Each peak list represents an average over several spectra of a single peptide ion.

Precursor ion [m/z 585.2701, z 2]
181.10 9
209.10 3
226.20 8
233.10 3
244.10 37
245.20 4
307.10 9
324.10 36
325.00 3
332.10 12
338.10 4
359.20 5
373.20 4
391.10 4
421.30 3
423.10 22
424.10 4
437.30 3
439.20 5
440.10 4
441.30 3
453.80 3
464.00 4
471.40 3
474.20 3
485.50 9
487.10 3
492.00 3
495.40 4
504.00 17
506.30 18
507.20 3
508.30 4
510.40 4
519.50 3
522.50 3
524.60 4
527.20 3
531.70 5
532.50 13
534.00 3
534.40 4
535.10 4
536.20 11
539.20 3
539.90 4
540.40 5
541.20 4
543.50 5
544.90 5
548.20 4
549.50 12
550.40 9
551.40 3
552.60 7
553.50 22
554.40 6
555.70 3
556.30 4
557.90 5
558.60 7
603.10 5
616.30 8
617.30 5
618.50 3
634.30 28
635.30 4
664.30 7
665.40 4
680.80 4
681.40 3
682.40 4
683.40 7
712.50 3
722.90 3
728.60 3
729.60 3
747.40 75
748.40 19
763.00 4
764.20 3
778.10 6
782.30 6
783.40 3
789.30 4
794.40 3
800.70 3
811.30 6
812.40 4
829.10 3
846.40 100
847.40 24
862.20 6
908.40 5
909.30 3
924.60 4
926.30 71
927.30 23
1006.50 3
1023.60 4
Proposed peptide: YC[Carbamidomethyl]VLQM[Oxidation]DPK, 99%
Modified residues: carbamidomethylation on C2 and oxidation on M6
Share of listed intensity explained: 60%
From protein: Bifunctional purine biosynthesis protein ade10 (ade10, O74928)
Location: 354-362
Residues whose order the peaks leave open: P8-K9
Peak assignments: 244.10: y2 +PK; 359.20: y3 +D; 506.30: y4 +M[Oxidation]; 634.30: y5 +Q; 747.40: y6 +L; 846.40: y7 +V; 504.00: y8^2+ +C[Carbamidomethyl]; 324.10: b2 +YC[Carbamidomethyl]; 423.10: b3 +V; 536.20: b4 +L; 664.30: b5 +Q; 811.30: b6 +M[Oxidation]; 926.30: b7 +D; 616.30: y5-H2O; 307.10: b2-NH3; 908.40: b7-H2O; 424.10: b3 isotope; 507.20: y4 isotope; 635.30: y5 isotope; 665.40: b5 isotope; 748.40: y6 isotope; 812.40: b6 isotope; 847.40: y7 isotope; 927.30: b7 isotope

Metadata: The specimen is from Schizosaccharomyces pombe. Note that fragmentation was by CID. Expect fragment mass errors of up to 0.5 m/z.